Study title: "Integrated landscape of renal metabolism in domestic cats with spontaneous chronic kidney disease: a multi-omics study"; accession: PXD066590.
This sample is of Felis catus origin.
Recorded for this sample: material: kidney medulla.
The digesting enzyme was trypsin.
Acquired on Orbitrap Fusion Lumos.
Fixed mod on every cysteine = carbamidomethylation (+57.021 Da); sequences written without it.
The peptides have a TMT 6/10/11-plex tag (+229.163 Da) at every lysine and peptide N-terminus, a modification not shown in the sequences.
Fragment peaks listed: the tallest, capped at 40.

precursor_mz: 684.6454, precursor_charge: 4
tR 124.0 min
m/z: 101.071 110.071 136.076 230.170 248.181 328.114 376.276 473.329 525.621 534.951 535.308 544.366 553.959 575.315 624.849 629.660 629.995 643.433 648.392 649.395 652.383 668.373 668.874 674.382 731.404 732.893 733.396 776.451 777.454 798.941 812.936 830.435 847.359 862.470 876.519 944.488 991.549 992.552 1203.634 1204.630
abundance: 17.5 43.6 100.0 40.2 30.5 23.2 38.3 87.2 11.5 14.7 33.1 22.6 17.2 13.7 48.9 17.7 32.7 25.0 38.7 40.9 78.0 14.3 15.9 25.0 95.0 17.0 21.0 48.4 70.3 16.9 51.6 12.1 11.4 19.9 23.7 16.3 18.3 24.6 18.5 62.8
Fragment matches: immonium Q at 101.07, immonium H at 110.07, immonium Y at 136.08, tag ion at 230.17, y_1 at 376.28, y_2 at 473.33, y_3 at 544.37, b_9²⁺ at 575.32, b_10²⁺ at 624.85, y_4 at 643.43, b_11²⁺ at 674.38, b_12²⁺ at 731.40, b_13²⁺ at 812.94, b_14²⁺ at 862.47
Assignment: ATAPQLHSNVVNYVQQIVAPK
Conf.: 99%
Mods: only the fixed ones | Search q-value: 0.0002 | Protein match: Peptidase M1 leukotriene A4 hydrolase/aminopeptidase C-terminal domain-containing protein (RNPEP, A0ABI7YND1) | Residues: 628-648 | Species: Felis catus | Precursor neutral mass: 2734.552 Da